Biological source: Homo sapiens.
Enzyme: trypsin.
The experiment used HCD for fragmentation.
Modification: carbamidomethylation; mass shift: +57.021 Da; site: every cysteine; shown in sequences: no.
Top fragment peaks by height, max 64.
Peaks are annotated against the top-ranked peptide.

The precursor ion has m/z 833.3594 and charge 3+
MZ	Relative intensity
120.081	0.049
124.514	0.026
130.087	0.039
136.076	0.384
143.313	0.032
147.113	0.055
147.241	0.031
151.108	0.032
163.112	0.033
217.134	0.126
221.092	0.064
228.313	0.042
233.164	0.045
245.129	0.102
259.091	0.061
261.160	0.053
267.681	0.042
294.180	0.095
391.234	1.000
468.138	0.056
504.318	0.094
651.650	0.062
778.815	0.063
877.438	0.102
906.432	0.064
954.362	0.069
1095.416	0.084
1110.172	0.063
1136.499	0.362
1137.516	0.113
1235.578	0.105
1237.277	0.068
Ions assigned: 147.11: y1, 294.18: y2, 391.23: y3, 504.32: y4, 877.44: y7, 1136.50: y10, 1235.58: y11, 221.09: b2, 130.09: y1-NH3, 217.13: int(PF-CO), 245.13: int(PF), 259.09: int(EE), 120.08: imm(F), 136.08: imm(Y)
Candidate peptides:
#1 YGVYEDENYEVGSDDEEIPFK as its M+1 isotope (confidence 90%)
Modified residues: none | Calculated monoisotopic mass: 2496.0493 Da | Intensity explained: 73% | From protein: E3 ubiquitin-protein ligase RNF113A (RNF113A, O15541) | Organism: Homo sapiens | Residues the ladder does not order: Y1-G2, V3-E10, G12-D14, D15-E17